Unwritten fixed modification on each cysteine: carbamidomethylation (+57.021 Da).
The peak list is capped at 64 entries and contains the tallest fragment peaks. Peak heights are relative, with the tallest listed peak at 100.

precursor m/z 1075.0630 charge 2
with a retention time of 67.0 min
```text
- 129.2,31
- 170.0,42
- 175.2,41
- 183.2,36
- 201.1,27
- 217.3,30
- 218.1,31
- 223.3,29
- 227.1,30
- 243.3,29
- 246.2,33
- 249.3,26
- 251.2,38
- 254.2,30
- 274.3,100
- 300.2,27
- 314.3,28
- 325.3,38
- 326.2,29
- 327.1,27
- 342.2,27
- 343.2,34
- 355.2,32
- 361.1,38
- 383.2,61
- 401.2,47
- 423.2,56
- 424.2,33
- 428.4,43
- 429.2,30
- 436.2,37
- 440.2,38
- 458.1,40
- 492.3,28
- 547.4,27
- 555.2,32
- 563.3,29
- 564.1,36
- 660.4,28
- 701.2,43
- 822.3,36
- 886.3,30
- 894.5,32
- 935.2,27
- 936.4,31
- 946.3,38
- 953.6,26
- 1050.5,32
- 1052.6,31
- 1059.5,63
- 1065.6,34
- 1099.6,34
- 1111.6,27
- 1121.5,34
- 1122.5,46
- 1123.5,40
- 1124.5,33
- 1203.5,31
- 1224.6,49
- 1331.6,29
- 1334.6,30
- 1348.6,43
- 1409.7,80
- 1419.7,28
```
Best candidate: LSAELLLGQLNAEHAEADVR
ID confidence: 0.90
Monoisotopic mass: 2148.1175 Da | Explained intensity: 25%
What each peak is: 175.2: y1; 183.2: b2-H2O; 201.1: b2; 254.2: b3-H2O; 274.3: y2; 383.2: b4-H2O; 401.2: b4; 547.4: y10-H2O++; 660.4: y6; 1111.6: y10; 1224.6: y11; 1334.6: y12-H2O or b13-H2O; 1409.7: y13

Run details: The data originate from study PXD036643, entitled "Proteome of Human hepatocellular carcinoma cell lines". Origin (species): Homo sapiens. Proteolysis: trypsin. Spectra from Q Exactive HF, fragmentation method HCD. Fragment m/z values are accurate only to about 0.5.